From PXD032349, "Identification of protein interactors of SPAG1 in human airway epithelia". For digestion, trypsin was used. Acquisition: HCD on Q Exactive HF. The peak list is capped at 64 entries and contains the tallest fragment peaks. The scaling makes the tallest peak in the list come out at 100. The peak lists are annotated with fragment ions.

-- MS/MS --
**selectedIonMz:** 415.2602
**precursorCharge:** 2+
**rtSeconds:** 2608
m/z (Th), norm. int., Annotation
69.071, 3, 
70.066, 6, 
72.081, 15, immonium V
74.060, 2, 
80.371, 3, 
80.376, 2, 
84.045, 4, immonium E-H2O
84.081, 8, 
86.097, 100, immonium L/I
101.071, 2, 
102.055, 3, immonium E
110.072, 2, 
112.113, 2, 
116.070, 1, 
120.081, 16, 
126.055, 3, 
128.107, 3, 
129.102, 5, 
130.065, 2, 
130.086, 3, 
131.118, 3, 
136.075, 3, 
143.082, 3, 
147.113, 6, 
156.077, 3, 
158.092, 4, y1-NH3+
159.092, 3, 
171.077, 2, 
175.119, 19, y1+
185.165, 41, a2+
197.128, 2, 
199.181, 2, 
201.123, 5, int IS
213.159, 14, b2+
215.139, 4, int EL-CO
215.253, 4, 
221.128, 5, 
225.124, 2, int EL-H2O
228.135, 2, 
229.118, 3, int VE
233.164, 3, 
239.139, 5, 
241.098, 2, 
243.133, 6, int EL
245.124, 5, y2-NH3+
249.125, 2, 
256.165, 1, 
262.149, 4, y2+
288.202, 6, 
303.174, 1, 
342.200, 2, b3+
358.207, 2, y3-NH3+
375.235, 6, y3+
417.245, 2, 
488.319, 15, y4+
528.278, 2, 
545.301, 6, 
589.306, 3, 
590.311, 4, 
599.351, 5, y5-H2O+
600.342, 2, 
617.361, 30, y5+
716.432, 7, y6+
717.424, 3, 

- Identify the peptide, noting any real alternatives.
  IVELISR
Confidence in the match: 0.98

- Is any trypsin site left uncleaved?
  No site was missed.

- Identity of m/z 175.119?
  The ion at m/z 175.119 is y1+, corresponding to the last residue (R), charge 1+.

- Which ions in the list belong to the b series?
  b2 and b3.

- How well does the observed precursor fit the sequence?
  Referenced to the computed m/z of 415.2607, the error is -1.3 ppm.